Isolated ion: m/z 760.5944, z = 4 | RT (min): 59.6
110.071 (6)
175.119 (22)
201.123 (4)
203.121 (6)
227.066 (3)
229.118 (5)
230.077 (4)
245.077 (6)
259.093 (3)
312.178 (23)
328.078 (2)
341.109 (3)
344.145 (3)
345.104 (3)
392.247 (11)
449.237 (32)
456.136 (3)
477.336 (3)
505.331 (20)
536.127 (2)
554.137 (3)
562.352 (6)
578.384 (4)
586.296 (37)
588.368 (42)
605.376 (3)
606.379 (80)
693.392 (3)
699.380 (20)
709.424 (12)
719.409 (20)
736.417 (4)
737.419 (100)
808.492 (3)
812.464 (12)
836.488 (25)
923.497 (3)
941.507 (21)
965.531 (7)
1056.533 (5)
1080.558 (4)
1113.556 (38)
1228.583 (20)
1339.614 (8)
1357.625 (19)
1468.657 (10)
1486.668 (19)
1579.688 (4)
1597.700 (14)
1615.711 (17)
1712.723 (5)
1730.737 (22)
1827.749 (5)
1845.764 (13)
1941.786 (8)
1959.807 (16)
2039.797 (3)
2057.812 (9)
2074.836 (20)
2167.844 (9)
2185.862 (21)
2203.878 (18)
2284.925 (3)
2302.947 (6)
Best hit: [+304.2071]-SLTMVEDNDDEEEDGDELLHHHR (99%)
Calculated monoisotopic mass: 3038.3484 Da | Intensity explained: 94% | Order not fixed by the main ion series: none
Peak identities:
mz,ion
175.119,y1
312.178,y2
449.237,y3
586.296,y4
699.380,y5
812.464,y6
941.507,y7
1056.533,y8
1113.556,y9
1228.583,y10
1357.625,y11
1486.668,y12
1615.711,y13
1730.737,y14
1845.764,y15
1959.807,y16
2074.836,y17
2203.878,y18
2302.947,y19
392.247,b1
505.331,b2
606.379,b3
737.419,b4
836.488,b5
965.531,b6
1080.558,b7
923.497,y7-H2O
1339.614,y11-H2O
1468.657,y12-H2O
1597.700,y13-H2O
1712.723,y14-H2O
1827.749,y15-H2O
1941.786,y16-H2O
2057.812,y17-NH3
2185.862,y18-H2O
2284.925,y19-H2O
588.368,b3-H2O
719.409,b4-H2O
477.336,a2
578.384,a3
709.424,a4
808.492,a5
201.123,internal VE-CO
227.066,internal ED-H2O
229.118,internal VE
230.077,internal DN
245.077,internal ED
259.093,internal EE
344.145,internal VED
345.104,internal DND
110.071,immonium H

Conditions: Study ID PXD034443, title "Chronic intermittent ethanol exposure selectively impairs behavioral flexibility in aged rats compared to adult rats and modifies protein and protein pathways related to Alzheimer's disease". Sample: Rattus norvegicus. Conditions of this sample: material: hippocampus; time: young adult (8 weeks old at start); tmt mix: ethanol gavage and water gavage rats; fraction: 4. The peptides result from digestion with trypsin. The spectra were recorded on Q Exactive HF.